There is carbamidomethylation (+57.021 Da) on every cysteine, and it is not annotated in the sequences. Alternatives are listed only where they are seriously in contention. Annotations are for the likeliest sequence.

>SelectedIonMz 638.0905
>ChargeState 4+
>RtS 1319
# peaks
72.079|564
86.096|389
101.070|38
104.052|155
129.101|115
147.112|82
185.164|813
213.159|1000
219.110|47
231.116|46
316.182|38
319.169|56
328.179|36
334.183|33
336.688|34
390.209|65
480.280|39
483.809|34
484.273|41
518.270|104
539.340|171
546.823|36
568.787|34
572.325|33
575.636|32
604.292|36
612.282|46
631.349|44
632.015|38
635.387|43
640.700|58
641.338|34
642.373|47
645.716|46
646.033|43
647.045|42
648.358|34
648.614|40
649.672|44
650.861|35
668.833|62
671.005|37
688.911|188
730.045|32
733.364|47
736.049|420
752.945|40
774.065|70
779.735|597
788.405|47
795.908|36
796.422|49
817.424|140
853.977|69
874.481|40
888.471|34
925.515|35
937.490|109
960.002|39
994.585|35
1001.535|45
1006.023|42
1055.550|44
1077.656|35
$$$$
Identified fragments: 319.169 (y3+ +GSR), 390.209 (y4+ +A), 518.270 (y5+ +Q), 631.349 (y6+ +I), 316.182 (y6++), 1001.535 (y9+ +QLE), 736.049 (y20+++), 779.735 (y21+++ +M), 817.424 (y22+++ +L), 213.159 (b2+ +VL), 960.002 (b17++), 185.164 (a2+), 484.273 (IQLE internal), 72.079 (Imm-V), 86.096 (Imm-L/I), 101.070 (Imm-Q), 104.052 (Imm-M)
Suggested sequence: VLMPVHTDADIDKIQLEIQAGSR
How sure: favoured
Neutral mass: 2548.333 Da

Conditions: Enzyme: trypsin. Fragmented using CID.